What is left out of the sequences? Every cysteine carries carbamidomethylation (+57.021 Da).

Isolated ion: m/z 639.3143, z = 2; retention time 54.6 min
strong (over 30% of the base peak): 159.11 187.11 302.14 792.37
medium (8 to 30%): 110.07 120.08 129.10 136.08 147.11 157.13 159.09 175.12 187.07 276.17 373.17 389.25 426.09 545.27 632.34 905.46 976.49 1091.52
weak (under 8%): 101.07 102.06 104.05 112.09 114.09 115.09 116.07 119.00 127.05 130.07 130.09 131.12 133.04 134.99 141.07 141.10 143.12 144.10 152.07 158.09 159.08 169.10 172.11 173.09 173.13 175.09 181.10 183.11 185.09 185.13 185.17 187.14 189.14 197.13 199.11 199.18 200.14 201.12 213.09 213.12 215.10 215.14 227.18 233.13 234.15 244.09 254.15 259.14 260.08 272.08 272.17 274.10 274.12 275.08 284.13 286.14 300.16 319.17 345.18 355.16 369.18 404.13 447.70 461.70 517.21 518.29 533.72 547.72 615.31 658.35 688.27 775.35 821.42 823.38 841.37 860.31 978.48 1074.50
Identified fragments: 189.14 -> y1 +R(me), 276.17 -> y2 +S, 389.25 -> y3 +L, 518.29 -> y4 +E, 632.34 -> y5 +N, 792.37 -> y6 +C, 905.46 -> y7 +L, 976.49 -> y8 +A, 1091.52 -> y9 +D, 187.11 -> b2 +SV, 302.14 -> b3 +D, 373.17 -> b4 +A, 172.11 -> y1-17, 259.14 -> y2-17, 615.31 -> y5-17, 1074.50 -> y9-17, 169.10 -> b2-18, 284.13 -> b3-18, 355.16 -> b4-18, 159.11 -> a2, 345.18 -> a4, 157.13 -> int. AL-28, 159.08 -> int. DA-28, 173.13 -> int. LS-28, 183.11 -> int. LS-18, 185.13 -> int. AL, 187.07 -> int. DA, 201.12 -> int. LS, 215.10 -> int. VD, 244.09 -> int. NE, 274.12 -> int. LC, 275.08 -> int. CN, 286.14 -> int. VDA, 300.16 -> int. DAL, 404.13 -> int. CNE, 517.21 -> int. LCNE, 102.06 -> imm E, 133.04 -> imm C(cam)
Top hit: SVDALCNELSR(me)
Match probability: 0.85
Close rivals: another sequence or form (prob. 0.15)
Modifications: methylation on R11
Calculated mass: 1276.6082 Da
Matched intensity: 60%
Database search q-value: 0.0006
Residues the ladder does not order: S1-V2

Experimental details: The study covers Candidatus Kuenenia stuttgartensis and Candidatus Brocadia sapporoensis. Recorded for this sample: material: enrichment culture biomass. Protein digestion was performed with trypsin. Data were collected with HCD fragmentation on Q Exactive.